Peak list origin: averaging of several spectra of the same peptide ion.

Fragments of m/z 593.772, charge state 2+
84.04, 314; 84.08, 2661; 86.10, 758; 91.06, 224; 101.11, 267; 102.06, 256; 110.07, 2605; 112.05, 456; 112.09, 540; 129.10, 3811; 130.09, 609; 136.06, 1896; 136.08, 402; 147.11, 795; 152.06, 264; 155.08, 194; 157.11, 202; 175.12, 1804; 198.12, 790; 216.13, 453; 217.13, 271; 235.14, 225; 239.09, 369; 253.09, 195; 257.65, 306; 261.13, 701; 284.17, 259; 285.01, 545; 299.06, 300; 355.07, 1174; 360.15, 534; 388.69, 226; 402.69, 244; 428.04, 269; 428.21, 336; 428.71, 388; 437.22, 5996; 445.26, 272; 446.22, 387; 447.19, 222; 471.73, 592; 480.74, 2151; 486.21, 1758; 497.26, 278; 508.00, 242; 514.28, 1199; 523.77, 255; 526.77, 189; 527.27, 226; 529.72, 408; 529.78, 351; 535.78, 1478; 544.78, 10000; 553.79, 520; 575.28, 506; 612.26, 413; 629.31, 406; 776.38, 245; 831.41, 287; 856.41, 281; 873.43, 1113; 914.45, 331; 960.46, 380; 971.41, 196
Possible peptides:
1. KSPFDS[Phospho]GGRR - 99%
Molecular formula: C46H76N17O18P; Intensity explained: 59%
Peak labels:
544.78,precursor-H3PO4(2+)
437.22,y_8-H3PO4(2+)
84.08,imm. K-NH3
480.74,y_9-H3PO4(2+)
175.12,y_1
486.21,y_8(2+)
514.28,y_5-H3PO4
873.43,y_8-H3PO4
198.12,b_2-H2O
112.09,imm. R-NH3
360.15,int. PFD
575.28,b_5
216.13,b_2
612.26,y_5
529.72,y_9(2+)
629.31,y_6-H3PO4
960.46,y_9-H3PO4
914.45,b_9-H3PO4
257.65,y_5-H3PO4(2+)
445.26,y_4
101.11,a_1
776.38,y_7-H3PO4
388.69,y_7-H3PO4(2+)
447.19,int. SPFD
157.11,y_1-H2O
971.41,y_8

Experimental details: The sample material stems from Escherichia coli. These are HCD spectra.